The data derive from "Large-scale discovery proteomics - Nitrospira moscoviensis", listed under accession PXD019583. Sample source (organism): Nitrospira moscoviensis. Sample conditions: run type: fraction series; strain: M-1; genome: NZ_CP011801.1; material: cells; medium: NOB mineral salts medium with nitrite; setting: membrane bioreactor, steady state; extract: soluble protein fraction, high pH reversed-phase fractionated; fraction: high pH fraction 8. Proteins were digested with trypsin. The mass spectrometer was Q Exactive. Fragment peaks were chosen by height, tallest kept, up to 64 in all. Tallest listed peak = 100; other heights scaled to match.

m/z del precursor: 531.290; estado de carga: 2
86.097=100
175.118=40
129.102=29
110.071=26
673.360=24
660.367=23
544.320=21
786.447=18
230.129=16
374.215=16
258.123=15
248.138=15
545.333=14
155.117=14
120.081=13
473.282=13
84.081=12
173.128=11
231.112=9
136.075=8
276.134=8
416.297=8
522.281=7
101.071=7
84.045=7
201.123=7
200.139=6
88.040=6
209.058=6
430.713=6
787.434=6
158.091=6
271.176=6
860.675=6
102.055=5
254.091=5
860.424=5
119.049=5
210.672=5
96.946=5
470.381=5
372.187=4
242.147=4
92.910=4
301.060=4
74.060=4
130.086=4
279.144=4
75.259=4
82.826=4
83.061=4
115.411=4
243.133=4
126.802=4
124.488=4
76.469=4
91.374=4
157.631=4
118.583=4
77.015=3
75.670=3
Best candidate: QFIEAVAAGR
Match confidence: high
Intensity explained: 50%
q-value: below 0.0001
Source protein: Putative Peptidase S49, signal peptide peptidase SppA (NITMOv2_0360, A0A0K2G741)
Organism: Nitrospira moscoviensis
Order taken from the database: Q1-F2, A7-G9
Fragment ions:
mz,ion
175.12,y1
374.22,y4
473.28,y5
544.32,y6
673.36,y7
786.45,y8
276.13,b2
158.09,y1-NH3
258.12,b2-H2O
372.19,b3-NH3
101.07,a1
248.14,a2
522.28,precursor-H2O²⁺
243.13,IE internal
84.05,Imm-E-H2O
86.10,Imm-L/I
102.06,Imm-E
120.08,Imm-F